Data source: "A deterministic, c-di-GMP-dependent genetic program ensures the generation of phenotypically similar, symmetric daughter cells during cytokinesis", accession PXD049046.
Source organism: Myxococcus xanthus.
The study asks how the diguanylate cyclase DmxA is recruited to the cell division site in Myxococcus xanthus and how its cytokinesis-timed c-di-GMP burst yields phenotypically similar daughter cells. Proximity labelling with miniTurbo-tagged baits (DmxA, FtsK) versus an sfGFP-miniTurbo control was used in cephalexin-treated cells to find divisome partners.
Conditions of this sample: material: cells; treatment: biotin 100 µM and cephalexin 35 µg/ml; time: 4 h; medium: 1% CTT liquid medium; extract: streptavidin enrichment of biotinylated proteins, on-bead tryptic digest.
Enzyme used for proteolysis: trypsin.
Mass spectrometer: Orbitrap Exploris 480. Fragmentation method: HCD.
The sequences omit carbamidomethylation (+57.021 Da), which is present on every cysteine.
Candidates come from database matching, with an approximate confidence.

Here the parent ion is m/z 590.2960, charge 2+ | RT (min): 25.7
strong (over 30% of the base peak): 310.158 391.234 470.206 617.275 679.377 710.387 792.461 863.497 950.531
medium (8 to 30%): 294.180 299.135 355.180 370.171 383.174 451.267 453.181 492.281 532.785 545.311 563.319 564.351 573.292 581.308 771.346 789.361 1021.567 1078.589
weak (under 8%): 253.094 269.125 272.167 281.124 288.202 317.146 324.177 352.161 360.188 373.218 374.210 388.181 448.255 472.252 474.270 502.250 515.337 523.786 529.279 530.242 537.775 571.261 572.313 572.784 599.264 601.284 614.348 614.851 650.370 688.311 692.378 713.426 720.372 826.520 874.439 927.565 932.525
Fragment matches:
391.234,y3
710.387,y6
617.275,b3
470.206,b2
563.319,y5
492.281,y4
294.180,y2
771.346,b5-H2O
532.785,y7 2+
453.181,b2-NH3
789.361,b5
545.311,y5-H2O
692.378,y6-H2O
688.311,b4
599.264,b3-H2O
502.250,internal-K(bio)F
474.270,y4-H2O
374.210,y3-NH3
Top candidate: DK(bio)FATPFK
Confidence in the match: strong
Modifications: biotinylation on K2
Chemical formula: C56H82N12O14S
Mass error: -1.7 ppm
Intensity explained: 41%
Bond coverage: 6 of 7